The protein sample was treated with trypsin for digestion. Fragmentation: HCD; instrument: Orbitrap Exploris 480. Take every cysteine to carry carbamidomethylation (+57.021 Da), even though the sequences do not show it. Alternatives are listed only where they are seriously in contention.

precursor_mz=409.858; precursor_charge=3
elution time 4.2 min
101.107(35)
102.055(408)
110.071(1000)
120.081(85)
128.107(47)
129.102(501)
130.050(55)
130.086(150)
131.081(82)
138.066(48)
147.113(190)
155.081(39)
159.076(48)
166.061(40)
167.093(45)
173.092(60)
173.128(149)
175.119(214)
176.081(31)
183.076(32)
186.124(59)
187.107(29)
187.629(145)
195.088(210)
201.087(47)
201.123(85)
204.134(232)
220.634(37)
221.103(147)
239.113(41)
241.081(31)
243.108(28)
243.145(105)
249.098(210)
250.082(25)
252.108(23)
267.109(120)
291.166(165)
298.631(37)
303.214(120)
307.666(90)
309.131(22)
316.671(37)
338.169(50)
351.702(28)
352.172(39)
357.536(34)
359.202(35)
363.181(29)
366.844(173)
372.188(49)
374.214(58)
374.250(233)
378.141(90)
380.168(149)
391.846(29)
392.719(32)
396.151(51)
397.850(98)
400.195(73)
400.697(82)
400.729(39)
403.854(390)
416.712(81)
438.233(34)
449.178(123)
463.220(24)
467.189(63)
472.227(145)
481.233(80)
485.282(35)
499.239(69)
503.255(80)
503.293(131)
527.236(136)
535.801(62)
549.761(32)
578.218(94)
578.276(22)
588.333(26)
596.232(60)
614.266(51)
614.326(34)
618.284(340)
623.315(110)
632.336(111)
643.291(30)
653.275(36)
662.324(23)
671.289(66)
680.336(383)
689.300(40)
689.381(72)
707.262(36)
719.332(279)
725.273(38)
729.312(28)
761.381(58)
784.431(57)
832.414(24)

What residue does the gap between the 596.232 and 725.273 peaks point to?
Subtraction gives 129.041, which matches the residue mass of glutamate (E) (129.043).

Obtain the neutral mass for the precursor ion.
1226.552 Da, which is the difference m/z − 1.00728 multiplied by 3.

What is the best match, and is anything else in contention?
* EHEAEEEAKR (confidence 99%)

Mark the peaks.
m/z 101.107: immonium K
m/z 102.055: a1
m/z 110.071: immonium H
m/z 173.092: EA-CO internal
m/z 175.119: y1
m/z 183.076: EA-H2O internal
m/z 187.629: y3++
m/z 201.087: EA internal
m/z 239.113: a2
m/z 243.145: y4-H2O++
m/z 249.098: b2-H2O
m/z 267.109: b2
m/z 303.214: y2
m/z 307.666: y5-H2O++
m/z 316.671: y5++
m/z 366.844: y9+++
m/z 372.188: y6-H2O++
m/z 374.250: y3
m/z 378.141: b3-H2O
m/z 396.151: b3
m/z 403.854: precursor-H2O+++
m/z 416.712: y7++
m/z 449.178: b4-H2O
m/z 467.189: b4
m/z 472.227: y8-H2O++
m/z 481.233: y8++
m/z 485.282: y4-H2O
m/z 503.293: y4
m/z 549.761: y9++
m/z 578.218: b5-H2O
m/z 596.232: b5
m/z 614.326: y5-H2O
m/z 632.336: y5
m/z 707.262: b6-H2O
m/z 725.273: b6
m/z 761.381: y6
m/z 832.414: y7
Probable second peptide in the scan: HGGGAFSGK (2+), giving y1 147.113, b2 195.088, y2 204.134, b3 252.108, y3 291.166, b4 309.131, b5 380.168, y4 438.233, b6 527.236, b7 614.266, y7 623.315, b8 671.289, y8 680.336